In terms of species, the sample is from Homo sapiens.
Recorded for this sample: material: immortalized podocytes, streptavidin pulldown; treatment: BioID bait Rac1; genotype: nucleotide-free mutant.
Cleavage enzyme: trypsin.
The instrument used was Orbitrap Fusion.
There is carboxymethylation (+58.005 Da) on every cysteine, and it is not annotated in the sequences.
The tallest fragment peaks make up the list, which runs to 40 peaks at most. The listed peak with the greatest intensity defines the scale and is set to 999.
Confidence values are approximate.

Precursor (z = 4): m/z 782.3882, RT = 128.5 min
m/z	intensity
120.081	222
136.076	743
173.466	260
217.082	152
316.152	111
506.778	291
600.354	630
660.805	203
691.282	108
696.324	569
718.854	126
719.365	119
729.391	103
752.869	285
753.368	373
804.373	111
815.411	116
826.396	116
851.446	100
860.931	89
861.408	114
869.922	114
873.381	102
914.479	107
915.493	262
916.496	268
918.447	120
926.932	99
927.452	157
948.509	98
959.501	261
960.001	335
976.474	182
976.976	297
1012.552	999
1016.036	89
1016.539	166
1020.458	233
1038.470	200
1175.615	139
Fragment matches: 600.354 -> y5 | 729.391 -> y6 | 915.493 -> y8 | 1012.552 -> y9 | 506.778 -> y9²⁺ | 1175.615 -> y10 | 691.282 -> b6 | 804.373 -> b7 | 1038.470 -> b9 | 660.805 -> b12²⁺ | 696.324 -> b13²⁺ | 752.869 -> b14²⁺ | 826.396 -> b15²⁺ | 869.922 -> b16²⁺ | 926.932 -> b17²⁺ | 976.474 -> b18²⁺ | 873.381 -> b8-H2O | 1020.458 -> b9-H2O | 861.408 -> b16-NH3²⁺ | 316.152 -> int SVE | 120.081 -> imm(F) | 136.076 -> imm(Y) | 753.368 -> b14²⁺+i | 916.496 -> y8+i | 976.976 -> b18²⁺+i
Candidate peptides:
  AEHSHELSFPQGAIFSNVYPSVEPGWLK: 0.99
Molecular formula: C145H208N36O42 | Theoretical neutral mass: 3125.5247 Da | Precursor error: -0.3 ppm | Intensity explained: 75% | Bond coverage: 14 of 27 | Protein match: Rho GTPase-activating protein 42 (ARHGAP42, A6NI28) | Species: Homo sapiens | Precursor neutral mass: 3125.524 Da